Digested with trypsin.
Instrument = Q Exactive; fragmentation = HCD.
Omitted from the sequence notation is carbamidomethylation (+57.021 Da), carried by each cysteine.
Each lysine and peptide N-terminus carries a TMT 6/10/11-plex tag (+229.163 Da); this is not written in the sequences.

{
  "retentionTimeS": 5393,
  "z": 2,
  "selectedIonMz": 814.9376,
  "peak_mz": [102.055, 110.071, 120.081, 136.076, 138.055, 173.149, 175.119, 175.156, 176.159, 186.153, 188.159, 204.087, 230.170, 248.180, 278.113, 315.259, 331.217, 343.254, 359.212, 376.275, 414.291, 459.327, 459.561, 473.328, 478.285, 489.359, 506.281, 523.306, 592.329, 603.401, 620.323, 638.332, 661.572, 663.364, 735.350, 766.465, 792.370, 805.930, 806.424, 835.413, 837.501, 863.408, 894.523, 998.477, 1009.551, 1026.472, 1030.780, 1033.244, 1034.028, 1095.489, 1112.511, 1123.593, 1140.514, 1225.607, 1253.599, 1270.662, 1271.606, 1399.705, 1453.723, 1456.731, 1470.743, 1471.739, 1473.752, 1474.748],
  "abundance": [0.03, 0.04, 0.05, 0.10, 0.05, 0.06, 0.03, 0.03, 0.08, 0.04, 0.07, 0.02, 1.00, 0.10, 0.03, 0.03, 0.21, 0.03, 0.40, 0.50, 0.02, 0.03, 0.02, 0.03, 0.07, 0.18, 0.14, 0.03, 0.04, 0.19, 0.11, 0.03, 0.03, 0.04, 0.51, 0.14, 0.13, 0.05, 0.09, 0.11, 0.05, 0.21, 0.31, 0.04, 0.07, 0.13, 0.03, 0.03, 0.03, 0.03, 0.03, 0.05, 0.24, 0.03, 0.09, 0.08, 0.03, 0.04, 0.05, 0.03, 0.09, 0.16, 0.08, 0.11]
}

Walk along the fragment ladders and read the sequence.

The precursor m/z of 814.9376 at charge 2+ translates to a neutral mass of 1627.861 Da.

y fragments, read from the C-terminus, starting with one water and one proton (19.018):
y1 376.275: +357.257 = K(+229.16)
y2 489.359: +113.084 = L/I
y3 603.401: +114.042 = N
y4 766.465: +163.064 = Y
y5 837.501: +71.036 = A
y6 894.523: +57.022 = G
y7 1009.551: +115.028 = D
y8 1123.593: +114.042 = N
y9 1270.662: +147.069 = F
How far from the last y ion to MH+? 358.21 = E with the terminal +229.16

Reading from the N-terminal end, the b series starts at a proton (1.007):
b1 359.212: +358.205 = E with the terminal +229.16
b2 506.281: +147.069 = F
b3 620.323: +114.042 = N
b4 735.350: +115.027 = D
b5 792.370: +57.020 = G
b6 863.408: +71.038 = A
b7 1026.472: +163.064 = Y
b8 1140.514: +114.042 = N
b9 1253.599: +113.085 = L/I
Last b -> MH+ - H2O (whole peptide): 357.26 = K(+229.16)

EFNDGAYNIK matches; calculated mass 1627.861 Da. The mass differences alone cannot distinguish L from I.

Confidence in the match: firm
Annotation: y1 376.275; y2 489.359; y3 603.401; y4 766.465; y5 837.501; y6 894.523; y7 1009.551; y8 1123.593; y9 1270.662; b1 359.212; b2 506.281; b3 620.323; b4 735.350; b5 792.370; b6 863.408; b7 1026.472; b8 1140.514; b9 1253.599; a1 331.217; a2 478.285; a3 592.329; a6 835.413; a7 998.477; a9 1225.607; parent-H2O++ 805.930; parent-NH3++ 806.424; int YN 278.113; imm E 102.055; imm F 120.081; imm Y 136.076; intact tag 230.170